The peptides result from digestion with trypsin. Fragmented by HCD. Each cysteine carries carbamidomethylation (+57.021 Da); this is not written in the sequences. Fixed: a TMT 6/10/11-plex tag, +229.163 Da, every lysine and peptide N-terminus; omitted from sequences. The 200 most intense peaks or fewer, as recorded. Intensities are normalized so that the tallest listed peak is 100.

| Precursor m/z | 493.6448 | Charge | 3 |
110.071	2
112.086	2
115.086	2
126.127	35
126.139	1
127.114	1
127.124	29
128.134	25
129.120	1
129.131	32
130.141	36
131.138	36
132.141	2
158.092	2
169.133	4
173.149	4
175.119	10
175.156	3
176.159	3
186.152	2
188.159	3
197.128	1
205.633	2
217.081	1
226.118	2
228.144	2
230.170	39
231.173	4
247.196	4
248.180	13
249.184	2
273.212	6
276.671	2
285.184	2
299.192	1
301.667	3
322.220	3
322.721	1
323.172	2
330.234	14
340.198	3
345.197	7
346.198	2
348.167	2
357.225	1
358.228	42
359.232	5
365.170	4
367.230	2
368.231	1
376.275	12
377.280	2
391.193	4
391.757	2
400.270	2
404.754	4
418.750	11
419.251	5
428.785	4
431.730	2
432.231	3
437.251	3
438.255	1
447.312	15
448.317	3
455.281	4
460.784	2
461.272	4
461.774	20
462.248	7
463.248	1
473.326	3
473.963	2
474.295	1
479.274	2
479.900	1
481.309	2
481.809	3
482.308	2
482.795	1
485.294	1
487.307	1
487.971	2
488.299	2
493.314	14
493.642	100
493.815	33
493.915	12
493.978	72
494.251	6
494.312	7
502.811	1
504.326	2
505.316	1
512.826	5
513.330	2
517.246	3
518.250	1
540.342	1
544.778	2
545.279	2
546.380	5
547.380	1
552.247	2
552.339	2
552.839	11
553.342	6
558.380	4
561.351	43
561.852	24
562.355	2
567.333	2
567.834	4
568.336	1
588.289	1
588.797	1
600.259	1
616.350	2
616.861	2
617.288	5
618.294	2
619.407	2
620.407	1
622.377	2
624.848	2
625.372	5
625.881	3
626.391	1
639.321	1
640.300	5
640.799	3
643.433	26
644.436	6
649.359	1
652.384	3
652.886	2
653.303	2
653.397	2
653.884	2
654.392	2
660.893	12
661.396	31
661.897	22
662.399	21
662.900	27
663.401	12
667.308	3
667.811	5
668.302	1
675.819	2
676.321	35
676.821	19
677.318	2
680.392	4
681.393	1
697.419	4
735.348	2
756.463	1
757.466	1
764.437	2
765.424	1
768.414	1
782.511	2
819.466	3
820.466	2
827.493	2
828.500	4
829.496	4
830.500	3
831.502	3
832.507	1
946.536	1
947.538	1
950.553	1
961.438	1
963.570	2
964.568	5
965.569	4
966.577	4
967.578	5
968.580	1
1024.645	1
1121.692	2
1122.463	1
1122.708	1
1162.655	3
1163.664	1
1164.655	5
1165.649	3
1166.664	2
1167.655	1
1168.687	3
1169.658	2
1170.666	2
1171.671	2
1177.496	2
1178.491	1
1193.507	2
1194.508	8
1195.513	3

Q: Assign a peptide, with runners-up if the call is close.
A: QPPQRPVAK
ID confidence: secure

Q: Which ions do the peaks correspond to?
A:
- 376.275: y1
- 447.312: y2
- 546.380: y3
- 643.433: y4
- 322.220: y4^2
- 400.270: y5^2
- 1024.645: y7
- 512.826: y7^2
- 1121.692: y8
- 561.351: y8^2
- 358.228: b1
- 455.281: b2
- 552.339: b3
- 680.392: b4
- 418.750: b5^2
- 782.511: y5-NH3
- 391.757: y5-NH3^2
- 552.839: y8-NH3^2
- 819.466: b5-NH3
- 330.234: a1
- 487.971: precursor-NH3^3
- 493.642: precursor^3
- 323.172: int. PPQ
- 479.274: int. PPQR
- 112.086: Imm-R-NH3
- 230.170: intact tag
- 126.127: reporter
- 127.124: reporter
- 128.134: reporter
- 129.131: reporter
- 130.141: reporter
- 131.138: reporter
- 132.141: reporter isotope
- 231.173: intact tag isotope
- 322.721: y4^2 isotope
- 359.232: b1 isotope
- 377.280: y1 isotope
- 419.251: b5^2 isotope
- 448.317: y2 isotope
- 493.978: precursor^3 isotope
- 494.312: precursor^3 2nd isotope
- 513.330: y7^2 isotope
- 547.380: y3 isotope
- 553.342: y8-NH3^2 isotope
- 561.852: y8^2 isotope
- 562.355: y8^2 2nd isotope
- 644.436: y4 isotope
- 681.393: b4 isotope
- 820.466: b5-NH3 isotope

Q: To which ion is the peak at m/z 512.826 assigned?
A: The peak at m/z 512.826 is the ion y7^2, which here means the last 7 residues (PQRPVAK), charge 2+.

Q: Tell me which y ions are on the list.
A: y1, y2, y3, y4, y5, y7 and y8.

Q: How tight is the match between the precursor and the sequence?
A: The theoretical value, m/z 493.6451, yields a relative error of -0.6 ppm.